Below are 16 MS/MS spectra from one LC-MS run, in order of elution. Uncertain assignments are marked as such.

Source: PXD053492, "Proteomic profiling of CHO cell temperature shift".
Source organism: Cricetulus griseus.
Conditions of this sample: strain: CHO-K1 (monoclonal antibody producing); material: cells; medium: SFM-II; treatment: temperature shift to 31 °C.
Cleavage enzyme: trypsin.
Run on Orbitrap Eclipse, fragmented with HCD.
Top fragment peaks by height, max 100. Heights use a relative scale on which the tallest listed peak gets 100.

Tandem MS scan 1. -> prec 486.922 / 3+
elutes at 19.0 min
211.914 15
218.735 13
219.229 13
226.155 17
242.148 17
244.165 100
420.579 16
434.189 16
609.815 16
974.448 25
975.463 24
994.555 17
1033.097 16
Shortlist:
1. IQTSNVTNKNDPK 60%
Ions assigned:
226.155: y2-18
242.148: b2
244.165: y2

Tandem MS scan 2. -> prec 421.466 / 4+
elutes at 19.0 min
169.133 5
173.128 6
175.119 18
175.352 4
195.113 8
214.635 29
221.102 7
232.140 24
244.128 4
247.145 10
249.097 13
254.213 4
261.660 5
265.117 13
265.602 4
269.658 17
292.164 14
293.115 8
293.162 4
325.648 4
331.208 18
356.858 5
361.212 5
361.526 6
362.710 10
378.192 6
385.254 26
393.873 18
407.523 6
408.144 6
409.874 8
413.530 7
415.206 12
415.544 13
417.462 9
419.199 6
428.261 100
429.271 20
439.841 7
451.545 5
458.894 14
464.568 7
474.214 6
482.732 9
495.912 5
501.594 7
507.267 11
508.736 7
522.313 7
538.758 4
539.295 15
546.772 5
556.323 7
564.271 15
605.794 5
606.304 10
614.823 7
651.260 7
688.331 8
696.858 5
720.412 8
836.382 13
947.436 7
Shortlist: unknown

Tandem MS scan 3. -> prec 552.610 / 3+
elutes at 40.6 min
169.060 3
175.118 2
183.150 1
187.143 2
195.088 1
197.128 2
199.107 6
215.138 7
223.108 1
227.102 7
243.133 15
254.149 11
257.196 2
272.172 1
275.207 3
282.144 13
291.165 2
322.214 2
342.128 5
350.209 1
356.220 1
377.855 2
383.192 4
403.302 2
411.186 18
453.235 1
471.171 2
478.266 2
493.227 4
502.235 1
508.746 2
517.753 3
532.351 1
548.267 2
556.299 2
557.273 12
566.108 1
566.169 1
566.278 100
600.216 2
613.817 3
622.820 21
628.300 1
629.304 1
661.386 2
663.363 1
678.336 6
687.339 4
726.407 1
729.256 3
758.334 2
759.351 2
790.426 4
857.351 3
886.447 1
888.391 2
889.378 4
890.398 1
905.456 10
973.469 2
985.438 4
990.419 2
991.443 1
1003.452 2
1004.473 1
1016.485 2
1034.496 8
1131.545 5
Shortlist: no confident match

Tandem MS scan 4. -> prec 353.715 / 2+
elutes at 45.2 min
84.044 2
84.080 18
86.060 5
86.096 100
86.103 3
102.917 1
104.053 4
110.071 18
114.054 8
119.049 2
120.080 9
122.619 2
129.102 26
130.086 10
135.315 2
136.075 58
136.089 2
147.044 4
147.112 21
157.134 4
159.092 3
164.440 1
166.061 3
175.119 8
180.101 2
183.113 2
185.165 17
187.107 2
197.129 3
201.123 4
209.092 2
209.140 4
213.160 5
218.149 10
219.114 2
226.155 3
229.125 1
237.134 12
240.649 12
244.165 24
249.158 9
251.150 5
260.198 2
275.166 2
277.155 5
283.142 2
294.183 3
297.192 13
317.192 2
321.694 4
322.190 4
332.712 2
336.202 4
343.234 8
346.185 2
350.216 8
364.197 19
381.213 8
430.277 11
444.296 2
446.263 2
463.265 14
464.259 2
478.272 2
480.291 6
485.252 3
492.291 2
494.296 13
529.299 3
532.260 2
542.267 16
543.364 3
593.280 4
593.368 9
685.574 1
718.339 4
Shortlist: no peptide assigned

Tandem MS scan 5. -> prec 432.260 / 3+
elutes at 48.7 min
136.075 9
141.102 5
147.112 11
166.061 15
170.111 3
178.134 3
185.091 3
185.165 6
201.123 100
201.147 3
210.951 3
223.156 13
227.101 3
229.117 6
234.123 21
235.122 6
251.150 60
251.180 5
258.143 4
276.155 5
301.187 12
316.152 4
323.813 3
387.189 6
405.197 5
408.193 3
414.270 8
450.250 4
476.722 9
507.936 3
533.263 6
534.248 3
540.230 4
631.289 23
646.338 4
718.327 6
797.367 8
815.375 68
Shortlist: unassigned

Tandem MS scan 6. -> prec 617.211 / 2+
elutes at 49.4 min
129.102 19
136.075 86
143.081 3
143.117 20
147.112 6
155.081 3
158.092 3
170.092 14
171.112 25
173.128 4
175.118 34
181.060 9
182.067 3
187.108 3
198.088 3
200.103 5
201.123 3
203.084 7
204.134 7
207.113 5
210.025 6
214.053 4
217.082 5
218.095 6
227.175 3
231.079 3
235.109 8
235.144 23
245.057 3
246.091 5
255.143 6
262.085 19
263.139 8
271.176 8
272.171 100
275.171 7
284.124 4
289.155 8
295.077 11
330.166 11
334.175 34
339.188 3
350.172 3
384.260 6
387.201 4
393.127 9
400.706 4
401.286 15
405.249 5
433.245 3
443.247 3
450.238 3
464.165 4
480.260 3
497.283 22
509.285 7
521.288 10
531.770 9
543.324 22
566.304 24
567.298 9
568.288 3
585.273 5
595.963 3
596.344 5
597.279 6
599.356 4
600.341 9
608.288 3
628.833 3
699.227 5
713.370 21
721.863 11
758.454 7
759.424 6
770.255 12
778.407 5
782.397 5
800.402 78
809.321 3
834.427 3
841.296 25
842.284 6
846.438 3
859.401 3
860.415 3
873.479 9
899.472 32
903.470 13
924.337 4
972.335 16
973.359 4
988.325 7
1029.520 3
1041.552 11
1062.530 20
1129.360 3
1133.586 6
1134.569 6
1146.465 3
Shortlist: unassigned
Some peaks fit a peptide that may have been co-isolated: VAYVSFGPHAGK [z=2] - y1 147.112, b2 171.112, y2 204.134, y3 275.171, b3 334.175, b4 433.245, y5 509.285, y6 566.304, y7 713.370, y8 800.402, y9 899.472, b10 1029.520, y10 1062.530

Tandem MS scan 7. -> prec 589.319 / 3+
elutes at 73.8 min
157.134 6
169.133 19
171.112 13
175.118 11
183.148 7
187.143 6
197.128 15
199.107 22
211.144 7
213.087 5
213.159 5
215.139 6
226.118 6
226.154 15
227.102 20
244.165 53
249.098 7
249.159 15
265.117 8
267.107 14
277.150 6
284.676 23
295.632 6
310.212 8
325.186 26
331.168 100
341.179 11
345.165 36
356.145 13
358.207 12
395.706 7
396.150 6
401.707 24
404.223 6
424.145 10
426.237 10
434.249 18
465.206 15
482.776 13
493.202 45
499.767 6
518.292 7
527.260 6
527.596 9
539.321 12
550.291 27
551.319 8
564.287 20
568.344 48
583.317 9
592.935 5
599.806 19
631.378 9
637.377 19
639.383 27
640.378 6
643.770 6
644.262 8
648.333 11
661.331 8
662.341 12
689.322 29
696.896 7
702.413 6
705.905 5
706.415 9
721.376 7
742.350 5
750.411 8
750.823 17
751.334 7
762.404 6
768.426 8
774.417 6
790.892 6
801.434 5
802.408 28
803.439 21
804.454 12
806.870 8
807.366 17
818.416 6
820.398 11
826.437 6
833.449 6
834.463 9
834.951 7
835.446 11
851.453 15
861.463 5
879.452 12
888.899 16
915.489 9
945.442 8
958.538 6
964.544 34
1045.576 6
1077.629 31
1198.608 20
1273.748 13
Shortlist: no reliable match

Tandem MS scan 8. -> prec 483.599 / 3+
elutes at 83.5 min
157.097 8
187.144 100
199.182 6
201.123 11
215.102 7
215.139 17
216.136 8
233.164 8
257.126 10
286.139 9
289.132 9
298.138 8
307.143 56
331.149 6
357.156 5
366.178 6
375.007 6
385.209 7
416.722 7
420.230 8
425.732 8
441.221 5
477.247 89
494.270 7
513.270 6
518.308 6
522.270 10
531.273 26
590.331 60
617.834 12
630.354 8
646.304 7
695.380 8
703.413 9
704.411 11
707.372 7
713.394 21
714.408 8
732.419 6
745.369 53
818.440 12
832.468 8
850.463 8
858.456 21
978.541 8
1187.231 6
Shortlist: no peptide assigned

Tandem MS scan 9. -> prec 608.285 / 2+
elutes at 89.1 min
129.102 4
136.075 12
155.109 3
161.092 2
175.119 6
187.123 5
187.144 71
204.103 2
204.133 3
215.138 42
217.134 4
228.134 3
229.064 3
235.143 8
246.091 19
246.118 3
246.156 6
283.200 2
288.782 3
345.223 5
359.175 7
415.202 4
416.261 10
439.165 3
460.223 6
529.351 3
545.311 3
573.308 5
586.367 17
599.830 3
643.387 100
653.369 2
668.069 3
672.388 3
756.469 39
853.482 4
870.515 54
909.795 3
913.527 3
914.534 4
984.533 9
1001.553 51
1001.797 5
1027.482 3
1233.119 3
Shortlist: not identified
Some peaks fit a peptide that may have been co-isolated: TLMNLGGLAVAR [z=2] - y1 175.119, b2 215.138, y2 246.156, y3 345.223, y4 416.261, b4 460.223, b5 573.308, y6 586.367, y7 643.387, y8 756.469, y9 870.515, y10 1001.553

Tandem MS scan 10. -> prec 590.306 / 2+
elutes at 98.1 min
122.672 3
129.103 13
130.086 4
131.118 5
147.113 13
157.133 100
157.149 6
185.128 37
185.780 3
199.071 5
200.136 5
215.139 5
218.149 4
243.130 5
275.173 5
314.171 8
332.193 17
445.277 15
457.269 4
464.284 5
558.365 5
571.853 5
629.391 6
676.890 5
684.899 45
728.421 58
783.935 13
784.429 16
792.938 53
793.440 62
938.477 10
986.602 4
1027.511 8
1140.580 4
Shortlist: no reliable match
Some peaks fit a peptide that may have been co-isolated: ALESPERPFLAILGGAK [z=3] - y1 147.113, b2 185.128, y2 218.149, y3 275.173, b3 314.171, y4 332.193, y5 445.277, y6 558.365, y10 986.602

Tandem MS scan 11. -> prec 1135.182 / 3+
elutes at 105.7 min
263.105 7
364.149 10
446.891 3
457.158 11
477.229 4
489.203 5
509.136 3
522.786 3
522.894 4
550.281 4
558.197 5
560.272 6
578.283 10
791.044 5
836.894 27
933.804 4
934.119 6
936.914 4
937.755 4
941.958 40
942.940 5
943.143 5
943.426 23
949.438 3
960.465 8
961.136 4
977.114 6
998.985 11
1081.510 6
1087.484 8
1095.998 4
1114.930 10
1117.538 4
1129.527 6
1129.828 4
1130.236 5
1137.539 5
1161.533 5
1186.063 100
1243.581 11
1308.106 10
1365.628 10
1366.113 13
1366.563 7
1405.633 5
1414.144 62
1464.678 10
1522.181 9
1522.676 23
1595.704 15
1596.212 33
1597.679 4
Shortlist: unidentified

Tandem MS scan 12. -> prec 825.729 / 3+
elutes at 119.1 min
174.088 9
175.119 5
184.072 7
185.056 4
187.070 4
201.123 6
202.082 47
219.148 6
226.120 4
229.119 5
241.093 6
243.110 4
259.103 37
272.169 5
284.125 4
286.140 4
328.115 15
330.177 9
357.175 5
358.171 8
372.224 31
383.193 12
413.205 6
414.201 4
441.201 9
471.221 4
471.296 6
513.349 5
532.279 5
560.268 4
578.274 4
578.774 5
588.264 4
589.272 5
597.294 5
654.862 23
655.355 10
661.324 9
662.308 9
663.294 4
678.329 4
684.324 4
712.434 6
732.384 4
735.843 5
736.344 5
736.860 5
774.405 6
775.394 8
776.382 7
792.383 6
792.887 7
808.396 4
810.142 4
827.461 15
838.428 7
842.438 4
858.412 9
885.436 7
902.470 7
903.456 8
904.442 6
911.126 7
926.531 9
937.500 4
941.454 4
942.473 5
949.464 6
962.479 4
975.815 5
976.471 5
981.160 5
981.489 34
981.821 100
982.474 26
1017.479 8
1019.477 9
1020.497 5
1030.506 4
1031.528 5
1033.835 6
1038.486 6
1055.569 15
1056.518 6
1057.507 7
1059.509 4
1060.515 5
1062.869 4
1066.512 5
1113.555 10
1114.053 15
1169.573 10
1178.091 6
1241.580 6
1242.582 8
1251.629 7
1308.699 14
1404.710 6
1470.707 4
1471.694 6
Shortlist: no confident match

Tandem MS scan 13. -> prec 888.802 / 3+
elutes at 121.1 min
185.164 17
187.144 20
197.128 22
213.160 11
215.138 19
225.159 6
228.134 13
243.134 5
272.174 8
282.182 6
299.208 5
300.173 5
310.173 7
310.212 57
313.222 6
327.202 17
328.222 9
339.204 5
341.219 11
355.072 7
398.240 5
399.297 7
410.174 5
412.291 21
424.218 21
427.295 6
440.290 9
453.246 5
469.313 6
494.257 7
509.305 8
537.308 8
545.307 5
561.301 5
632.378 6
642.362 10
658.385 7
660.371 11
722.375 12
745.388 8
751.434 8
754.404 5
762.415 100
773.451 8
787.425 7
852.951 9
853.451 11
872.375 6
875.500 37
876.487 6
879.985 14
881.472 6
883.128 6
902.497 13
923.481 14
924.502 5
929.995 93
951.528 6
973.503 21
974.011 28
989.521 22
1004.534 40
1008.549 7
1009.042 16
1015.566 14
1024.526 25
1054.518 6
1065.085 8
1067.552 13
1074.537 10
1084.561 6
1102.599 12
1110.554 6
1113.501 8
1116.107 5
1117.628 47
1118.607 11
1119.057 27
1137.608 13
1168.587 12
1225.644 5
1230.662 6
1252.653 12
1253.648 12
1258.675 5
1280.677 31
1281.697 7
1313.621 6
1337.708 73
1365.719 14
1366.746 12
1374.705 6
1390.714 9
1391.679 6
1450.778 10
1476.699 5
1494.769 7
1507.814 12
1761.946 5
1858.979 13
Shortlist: no reliable match
Some peaks fit a peptide that may have been co-isolated: VGLGLGYLELPQINYK [z=2] - b4 327.202, y3 424.218, b5 440.290, b7 660.371, y6 762.415, b8 773.451, y7 875.500, b9 902.497, y8 1004.534, y9 1117.628, y11 1337.708, y13 1507.814

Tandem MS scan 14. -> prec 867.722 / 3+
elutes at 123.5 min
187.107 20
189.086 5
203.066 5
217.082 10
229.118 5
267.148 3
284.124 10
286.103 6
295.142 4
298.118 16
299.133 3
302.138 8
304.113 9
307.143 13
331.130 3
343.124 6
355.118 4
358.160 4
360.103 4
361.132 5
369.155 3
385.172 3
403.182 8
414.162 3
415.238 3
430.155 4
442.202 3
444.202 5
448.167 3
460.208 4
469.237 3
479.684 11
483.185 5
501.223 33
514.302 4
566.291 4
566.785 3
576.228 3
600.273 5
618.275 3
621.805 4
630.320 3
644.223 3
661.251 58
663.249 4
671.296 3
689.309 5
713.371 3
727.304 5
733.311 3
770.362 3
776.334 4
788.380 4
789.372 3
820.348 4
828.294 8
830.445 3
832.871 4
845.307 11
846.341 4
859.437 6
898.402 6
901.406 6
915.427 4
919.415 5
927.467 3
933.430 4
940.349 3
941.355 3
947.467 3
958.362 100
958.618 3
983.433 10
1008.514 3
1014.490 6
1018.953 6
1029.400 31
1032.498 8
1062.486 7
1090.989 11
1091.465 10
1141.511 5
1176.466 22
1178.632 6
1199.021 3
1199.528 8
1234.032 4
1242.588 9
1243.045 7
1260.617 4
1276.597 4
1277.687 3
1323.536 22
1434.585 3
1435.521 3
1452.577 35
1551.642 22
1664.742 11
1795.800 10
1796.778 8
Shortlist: unknown

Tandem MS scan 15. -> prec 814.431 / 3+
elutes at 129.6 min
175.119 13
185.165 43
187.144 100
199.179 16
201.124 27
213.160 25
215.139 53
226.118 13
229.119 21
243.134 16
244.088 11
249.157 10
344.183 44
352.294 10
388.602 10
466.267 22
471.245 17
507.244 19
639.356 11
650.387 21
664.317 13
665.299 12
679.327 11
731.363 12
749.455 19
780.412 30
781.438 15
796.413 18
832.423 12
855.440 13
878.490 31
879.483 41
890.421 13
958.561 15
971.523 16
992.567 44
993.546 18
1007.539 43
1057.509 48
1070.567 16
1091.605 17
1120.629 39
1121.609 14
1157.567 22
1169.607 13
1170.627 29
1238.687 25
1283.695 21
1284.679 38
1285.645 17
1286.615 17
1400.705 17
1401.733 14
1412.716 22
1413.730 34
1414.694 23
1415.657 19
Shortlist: no reliable match

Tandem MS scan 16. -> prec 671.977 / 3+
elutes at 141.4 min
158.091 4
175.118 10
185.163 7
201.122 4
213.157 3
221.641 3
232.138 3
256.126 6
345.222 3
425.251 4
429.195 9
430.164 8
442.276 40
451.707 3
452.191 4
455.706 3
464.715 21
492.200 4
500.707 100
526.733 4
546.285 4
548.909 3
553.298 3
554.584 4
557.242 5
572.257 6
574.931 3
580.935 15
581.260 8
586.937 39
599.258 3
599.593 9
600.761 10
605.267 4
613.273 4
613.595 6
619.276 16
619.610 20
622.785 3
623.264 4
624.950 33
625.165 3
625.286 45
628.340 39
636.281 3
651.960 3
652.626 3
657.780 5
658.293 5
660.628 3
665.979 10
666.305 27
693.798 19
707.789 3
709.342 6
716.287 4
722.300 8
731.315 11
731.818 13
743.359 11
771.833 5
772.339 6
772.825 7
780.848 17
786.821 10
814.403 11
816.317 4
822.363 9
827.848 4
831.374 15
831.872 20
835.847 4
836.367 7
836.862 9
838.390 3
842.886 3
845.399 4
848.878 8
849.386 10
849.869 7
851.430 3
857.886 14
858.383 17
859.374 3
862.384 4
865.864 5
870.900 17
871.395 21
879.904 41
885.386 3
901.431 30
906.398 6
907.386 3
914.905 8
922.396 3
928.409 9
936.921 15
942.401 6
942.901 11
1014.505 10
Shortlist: none found